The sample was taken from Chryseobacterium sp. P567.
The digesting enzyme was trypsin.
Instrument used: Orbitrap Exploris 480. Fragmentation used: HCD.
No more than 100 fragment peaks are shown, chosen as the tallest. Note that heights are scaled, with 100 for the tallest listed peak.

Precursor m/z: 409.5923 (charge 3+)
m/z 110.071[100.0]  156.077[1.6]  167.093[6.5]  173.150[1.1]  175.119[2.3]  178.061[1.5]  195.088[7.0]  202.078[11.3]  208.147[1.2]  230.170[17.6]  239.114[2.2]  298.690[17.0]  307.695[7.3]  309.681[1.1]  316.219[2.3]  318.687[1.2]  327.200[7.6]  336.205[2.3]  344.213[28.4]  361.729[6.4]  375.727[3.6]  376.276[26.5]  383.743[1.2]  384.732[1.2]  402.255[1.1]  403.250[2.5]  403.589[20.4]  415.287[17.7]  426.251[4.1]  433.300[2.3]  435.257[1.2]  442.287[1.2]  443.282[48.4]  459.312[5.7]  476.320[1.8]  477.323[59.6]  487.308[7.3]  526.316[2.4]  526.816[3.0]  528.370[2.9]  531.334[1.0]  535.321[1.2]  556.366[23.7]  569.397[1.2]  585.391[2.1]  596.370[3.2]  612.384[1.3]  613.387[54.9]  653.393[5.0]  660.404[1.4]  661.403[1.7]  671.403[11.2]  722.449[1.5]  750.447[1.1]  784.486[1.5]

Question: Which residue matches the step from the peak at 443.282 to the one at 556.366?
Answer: A residue mass of 113.084, that of leucine or isoleucine (L/I), matches the observed gap of 113.084.

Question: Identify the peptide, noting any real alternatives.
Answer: {"[TMT6plex]-NVLGHTK[TMT6plex]": 0.99}

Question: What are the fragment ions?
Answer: 376.276 -> y(1)+; 477.323 -> y(2)+; 307.695 -> y(3)++; 671.403 -> y(4)+; 336.205 -> y(4)++; 784.486 -> y(5)+; 344.213 -> b(1)+; 443.282 -> b(2)+; 556.366 -> b(3)+; 613.387 -> b(4)+; 750.447 -> b(5)+; 375.727 -> b(5)++; 426.251 -> b(6)++; 459.312 -> y(2)-H2O+; 596.370 -> y(3)-H2O+; 298.690 -> y(3)-H2O++; 653.393 -> y(4)-H2O+; 327.200 -> y(4)-H2O++; 383.743 -> y(5)-H2O++; 316.219 -> a(1)+; 415.287 -> a(2)+; 528.370 -> a(3)+; 585.391 -> a(4)+; 722.449 -> a(5)+; 403.589 -> precursor-H2O+++; 167.093 -> int(GH-CO); 195.088 -> int(GH); 239.114 -> int(HT); 110.071 -> H immonium; 230.170 -> intact tag

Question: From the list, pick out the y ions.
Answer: y1, y2, y3, y4 and y5.